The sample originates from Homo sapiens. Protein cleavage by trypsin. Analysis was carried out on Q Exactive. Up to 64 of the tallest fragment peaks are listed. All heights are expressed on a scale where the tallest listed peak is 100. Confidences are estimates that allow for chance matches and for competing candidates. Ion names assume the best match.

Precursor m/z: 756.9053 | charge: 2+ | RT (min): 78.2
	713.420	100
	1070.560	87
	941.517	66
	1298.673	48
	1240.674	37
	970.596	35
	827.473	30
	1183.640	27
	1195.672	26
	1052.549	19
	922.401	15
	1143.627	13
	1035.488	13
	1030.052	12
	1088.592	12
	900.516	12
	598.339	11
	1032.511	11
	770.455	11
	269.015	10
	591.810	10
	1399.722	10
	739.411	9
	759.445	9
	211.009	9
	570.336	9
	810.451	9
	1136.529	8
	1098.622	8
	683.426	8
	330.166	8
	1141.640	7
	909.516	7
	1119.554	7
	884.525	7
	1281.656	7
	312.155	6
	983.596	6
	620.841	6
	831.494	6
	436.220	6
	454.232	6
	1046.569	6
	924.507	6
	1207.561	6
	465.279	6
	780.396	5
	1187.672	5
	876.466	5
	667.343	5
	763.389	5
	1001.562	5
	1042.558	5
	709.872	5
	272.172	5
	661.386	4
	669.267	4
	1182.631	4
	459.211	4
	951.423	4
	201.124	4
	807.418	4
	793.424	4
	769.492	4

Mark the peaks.
272.172 → y2
570.336 → y5
683.426 → y6
770.455 → y7
827.473 → y8
941.517 → y9
1070.560 → y10
1183.640 → y11
1298.673 → y12
1399.722 → y13
330.166 → b3
810.451 → y8-NH3
1052.549 → y10-H2O
1281.656 → y12-NH3
312.155 → b3-H2O
201.124 → int. SL
459.211 → int. TDIE

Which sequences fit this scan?
ITDIENGSLANIPR [almost certain]

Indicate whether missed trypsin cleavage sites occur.
No missed sites.

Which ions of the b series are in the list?
b3.

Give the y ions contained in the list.
y2, y5, y6, y7, y8, y9, y10, y11, y12 and y13.